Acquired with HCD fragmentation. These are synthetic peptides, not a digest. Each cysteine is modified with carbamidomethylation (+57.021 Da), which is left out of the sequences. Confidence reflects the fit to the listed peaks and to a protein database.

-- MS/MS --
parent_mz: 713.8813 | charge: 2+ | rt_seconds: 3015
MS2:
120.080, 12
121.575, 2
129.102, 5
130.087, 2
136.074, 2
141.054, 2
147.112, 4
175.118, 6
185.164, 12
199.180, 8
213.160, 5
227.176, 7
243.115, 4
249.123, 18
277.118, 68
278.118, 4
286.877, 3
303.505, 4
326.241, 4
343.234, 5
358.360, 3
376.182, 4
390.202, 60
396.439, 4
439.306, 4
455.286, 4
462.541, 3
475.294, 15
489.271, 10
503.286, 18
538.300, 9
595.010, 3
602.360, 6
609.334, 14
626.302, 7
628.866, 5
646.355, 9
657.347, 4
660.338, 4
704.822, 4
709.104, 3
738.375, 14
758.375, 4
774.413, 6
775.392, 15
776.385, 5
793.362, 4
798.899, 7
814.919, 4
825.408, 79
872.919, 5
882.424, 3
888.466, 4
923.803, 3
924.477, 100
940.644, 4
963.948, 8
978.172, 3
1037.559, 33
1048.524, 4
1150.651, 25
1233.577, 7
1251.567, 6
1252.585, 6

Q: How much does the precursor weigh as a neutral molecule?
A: 1425.748 Da = 2 × (m/z − 1.00728).

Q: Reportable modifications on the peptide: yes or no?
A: None.

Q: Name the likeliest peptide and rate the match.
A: FELIVSEASYLR (0.99)

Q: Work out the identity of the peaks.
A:
- 924.477: y8
- 825.408: y7
- 277.118: b2
- 390.202: b3
- 1037.559: y9
- 1150.651: y10
- 503.286: b4
- 249.123: a2
- 609.334: y5
- 738.375: y6
- 185.164: int(IV-CO)
- 120.080: F immonium
- 538.300: y4
- 199.180: int(LI-CO)
- 227.176: int(LI)
- 175.118: y1
- 213.160: int(IV)
- 455.286: int(ELIV)
- 326.241: int(LIV)
- 136.074: Y immonium

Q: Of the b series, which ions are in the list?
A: b2, b3 and b4.

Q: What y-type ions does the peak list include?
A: y1, y4, y5, y6, y7, y8, y9 and y10.